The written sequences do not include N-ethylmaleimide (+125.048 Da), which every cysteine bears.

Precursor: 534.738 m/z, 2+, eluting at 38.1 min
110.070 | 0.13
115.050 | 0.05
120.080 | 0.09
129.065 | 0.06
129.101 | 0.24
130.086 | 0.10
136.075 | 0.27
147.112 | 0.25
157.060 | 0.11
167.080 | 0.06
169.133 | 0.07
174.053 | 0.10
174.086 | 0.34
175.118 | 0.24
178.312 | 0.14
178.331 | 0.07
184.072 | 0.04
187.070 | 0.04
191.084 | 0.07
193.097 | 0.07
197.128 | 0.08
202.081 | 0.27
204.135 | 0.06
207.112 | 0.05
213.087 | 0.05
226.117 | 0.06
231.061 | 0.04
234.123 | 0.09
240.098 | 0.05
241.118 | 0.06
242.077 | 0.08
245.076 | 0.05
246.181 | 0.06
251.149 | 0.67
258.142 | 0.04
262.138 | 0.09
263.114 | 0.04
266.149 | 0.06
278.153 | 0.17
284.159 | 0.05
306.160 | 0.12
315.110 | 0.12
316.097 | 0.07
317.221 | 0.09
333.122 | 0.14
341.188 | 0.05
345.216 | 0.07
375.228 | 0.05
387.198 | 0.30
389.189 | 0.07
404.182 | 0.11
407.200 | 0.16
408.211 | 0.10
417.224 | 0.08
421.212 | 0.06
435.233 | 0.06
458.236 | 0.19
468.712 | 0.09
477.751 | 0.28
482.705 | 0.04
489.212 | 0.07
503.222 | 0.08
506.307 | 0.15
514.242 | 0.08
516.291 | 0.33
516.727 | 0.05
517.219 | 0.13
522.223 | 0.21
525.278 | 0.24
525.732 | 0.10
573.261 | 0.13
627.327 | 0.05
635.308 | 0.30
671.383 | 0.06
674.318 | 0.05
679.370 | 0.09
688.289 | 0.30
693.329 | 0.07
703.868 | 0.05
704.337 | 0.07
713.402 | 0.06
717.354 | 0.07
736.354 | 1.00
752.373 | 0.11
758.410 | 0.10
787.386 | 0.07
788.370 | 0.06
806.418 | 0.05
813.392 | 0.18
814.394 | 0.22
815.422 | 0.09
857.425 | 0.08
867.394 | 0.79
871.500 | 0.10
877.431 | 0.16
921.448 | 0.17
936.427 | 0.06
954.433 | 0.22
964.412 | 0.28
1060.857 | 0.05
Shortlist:
- NSMTLDEMK [0.99]
Chemical formula: C42H73N11O17S2
Theoretical neutral mass: 1067.4627 Da
Matched intensity: 35%
Precursor neutral mass: 1067.461 Da
Residues the ladder does not order: none
Annotated peaks: 736.354: y6, 867.394: y7, 174.086: a2, 635.308: y5, 202.081: b2, 147.112: y1, 129.101: y1-H2O, 954.433: y8, 522.223: y4, 278.153: y2, 407.200: y3, 333.122: b3, 315.110: b3-H2O, 525.732: precursor-H2O 2+, 130.086: y1-NH3, 468.712: y8-H2O 2+, 316.097: b3-NH3, 389.189: y3-H2O, 184.072: b2-H2O

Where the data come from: The study covers Yarrowia lipolytica and Rhodotorula toruloides. Sample details: strain: IFO0880; material: cells; method: label-free data-dependent acquisition, Orbitrap Fusion Lumos. The peptides result from digestion with trypsin. Fragmentation type: HCD.